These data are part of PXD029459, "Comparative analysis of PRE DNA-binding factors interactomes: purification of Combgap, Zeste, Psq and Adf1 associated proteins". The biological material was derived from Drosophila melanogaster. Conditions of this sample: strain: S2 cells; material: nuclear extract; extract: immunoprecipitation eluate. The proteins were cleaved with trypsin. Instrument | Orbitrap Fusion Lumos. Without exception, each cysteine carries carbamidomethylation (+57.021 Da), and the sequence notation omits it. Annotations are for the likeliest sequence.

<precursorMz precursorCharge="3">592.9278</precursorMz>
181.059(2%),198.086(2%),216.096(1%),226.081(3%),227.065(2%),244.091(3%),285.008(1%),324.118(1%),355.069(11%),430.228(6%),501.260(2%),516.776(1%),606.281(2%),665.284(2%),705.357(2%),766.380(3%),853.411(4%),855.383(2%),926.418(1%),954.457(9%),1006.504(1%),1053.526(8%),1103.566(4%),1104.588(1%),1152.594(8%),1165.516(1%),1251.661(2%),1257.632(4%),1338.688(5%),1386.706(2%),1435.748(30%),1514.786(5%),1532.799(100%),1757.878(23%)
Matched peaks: 855.38 is y8, 926.42 is y9 +A, 665.28 is b8
Sequence: HGGGAGNNWASGYSQGEK (prob. 60%)